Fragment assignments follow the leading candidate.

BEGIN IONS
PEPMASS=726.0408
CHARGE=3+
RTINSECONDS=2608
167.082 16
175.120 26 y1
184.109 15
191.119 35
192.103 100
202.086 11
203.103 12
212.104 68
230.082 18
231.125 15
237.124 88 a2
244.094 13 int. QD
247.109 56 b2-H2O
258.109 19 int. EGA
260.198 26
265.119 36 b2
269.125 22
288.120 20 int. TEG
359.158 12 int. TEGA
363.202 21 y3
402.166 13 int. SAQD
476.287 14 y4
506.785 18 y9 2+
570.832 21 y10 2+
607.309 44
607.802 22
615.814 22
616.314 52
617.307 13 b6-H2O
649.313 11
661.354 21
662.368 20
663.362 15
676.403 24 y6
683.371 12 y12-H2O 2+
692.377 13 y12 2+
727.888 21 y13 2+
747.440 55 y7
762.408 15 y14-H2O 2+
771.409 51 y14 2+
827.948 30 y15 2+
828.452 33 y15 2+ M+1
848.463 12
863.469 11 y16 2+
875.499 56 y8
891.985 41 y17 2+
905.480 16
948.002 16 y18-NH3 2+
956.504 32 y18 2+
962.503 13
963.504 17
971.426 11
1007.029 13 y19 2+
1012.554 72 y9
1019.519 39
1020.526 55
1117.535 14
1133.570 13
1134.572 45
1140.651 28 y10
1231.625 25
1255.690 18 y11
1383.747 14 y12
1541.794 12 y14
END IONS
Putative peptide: YTEGALSAQDKHQASLLTSR
Estimated probability: 0.99
PTMs: none
Precursor mass error: +3.9 ppm
Intensity explained: 54%
Cleavages seen: 17 of 19
Precursor neutral mass: 2175.101 Da

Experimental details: Species listed for the study: Candidatus Kuenenia stuttgartensis and Candidatus Brocadia sapporoensis. Sample details: material: enrichment culture biomass. Digestion protease: trypsin. Fragmentation: HCD; instrument: Q Exactive.